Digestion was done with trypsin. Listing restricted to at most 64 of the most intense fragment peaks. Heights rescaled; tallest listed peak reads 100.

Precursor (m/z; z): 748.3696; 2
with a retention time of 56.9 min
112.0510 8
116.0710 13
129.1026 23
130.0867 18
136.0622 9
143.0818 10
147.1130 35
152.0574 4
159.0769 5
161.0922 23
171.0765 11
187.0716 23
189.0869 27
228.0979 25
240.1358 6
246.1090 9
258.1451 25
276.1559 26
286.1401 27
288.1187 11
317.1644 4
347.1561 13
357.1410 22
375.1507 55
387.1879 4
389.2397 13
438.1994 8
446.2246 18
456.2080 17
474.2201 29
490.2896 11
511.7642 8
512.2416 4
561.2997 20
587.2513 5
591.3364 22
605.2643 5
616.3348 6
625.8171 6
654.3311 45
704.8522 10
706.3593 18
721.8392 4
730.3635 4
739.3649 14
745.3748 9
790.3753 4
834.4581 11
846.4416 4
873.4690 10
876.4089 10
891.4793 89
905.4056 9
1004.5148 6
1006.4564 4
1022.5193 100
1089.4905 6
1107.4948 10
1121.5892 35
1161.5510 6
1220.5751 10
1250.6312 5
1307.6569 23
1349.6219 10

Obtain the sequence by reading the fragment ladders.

Precursor: m/z 748.3696; charge: 2+; neutral mass: 1494.725 Da.

y series, C-terminal residue first, counted from water plus a proton (19.018):
y1 147.1130: +128.0952 = K
y2 276.1559: +129.0429 = E
y3 389.2397: +113.0838 = L/I
y4 490.2896: +101.0499 = T
y5 591.3364: +101.0468 = T
y6 706.3593: +115.0229 = D
y7 834.4581: +128.0988 = K
y8 891.4793: +57.0212 = G
y9 1022.5193: +131.0400 = M
y10 1121.5892: +99.0699 = V
y11 1250.6312: +129.0420 = E
y12 1307.6569: +57.0257 = G
Subtracting the last y ion from MH+: 188.08 = a gap that may be G + M, or S + T (this step gives no order)

b ladder, read from the N-terminal end, beginning with a proton (1.007):
b2 189.0869: +188.0796 = a gap that may be G + M, or S + T (this step gives no order)
b3 246.1090: +57.0221 = G
b4 375.1507: +129.0417 = E
b5 474.2201: +99.0694 = V
b6 605.2643: +131.0442 = M
b8 790.3753: +185.1110 = a gap that may be G + K (this step gives no order)
b9 905.4056: +115.0303 = D
b10 1006.4564: +101.0508 = T
b11 1107.4948: +101.0384 = T
b12 1220.5751: +113.0803 = L/I
b13 1349.6219: +129.0468 = E
The gap from the last b ion to the whole peptide (MH+, less water) is 128.10, which corresponds to K

Combined: (188.0796 Da)GEVMGKDTTLEK. These steps give only the mass of each gap. Read L as L or I.

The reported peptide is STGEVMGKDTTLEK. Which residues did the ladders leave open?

Gap 188.0796 -> ST (188.080)
Its calculated mass is 1494.724 Da, and the precursor gives 1494.725.

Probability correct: 0.99
Assigned peaks: 1022.5193 [y(9)] | 891.4793 [y(8)] | 375.1507 [b(4)] | 654.3311 [y(12) 2+] | 1121.5892 [y(10)] | 147.1130 [y(1)] | 474.2201 [b(5)] | 286.1401 [int. GEV] | 189.0869 [b(2)] | 276.1559 [y(2)] | 228.0979 [b(3)-H2O] | 258.1451 [y(2)-H2O] | 161.0922 [a(2)] | 187.0716 [int. GE] | 129.1026 [y(1)-H2O] | 1307.6569 [y(12)] | 357.1410 [b(4)-H2O] | 591.3364 [y(5)] | 561.2997 [y(10) 2+] | 706.3593 [y(6)] | 130.0867 [y(1)-NH3] | 446.2246 [a(5)] | 456.2080 [b(5)-H2O] | 739.3649 [p-H2O 2+] | 347.1561 [a(4)] | 389.2397 [y(3)] | 490.2896 [y(4)] | 834.4581 [y(7)] | 288.1187 [int. TGE] | 171.0765 [b(2)-H2O] | 1220.5751 [b(12)] | 873.4690 [y(8)-H2O] | 1107.4948 [b(11)] | 1349.6219 [b(13)] | 704.8522 [y(13) 2+] | 905.4056 [b(9)] | 246.1090 [b(3)] | 511.7642 [y(9) 2+] | 1004.5148 [y(9)-H2O] | 625.8171 [y(11) 2+] | 1089.4905 [b(11)-H2O] | 1250.6312 [y(11)] | 587.2513 [b(6)-H2O] | 159.0769 [int. TG] | 605.2643 [b(6)] | 317.1644 [int. MGK] | 387.1879 [int. TGEV] | 1006.4564 [b(10)] | 790.3753 [b(8)]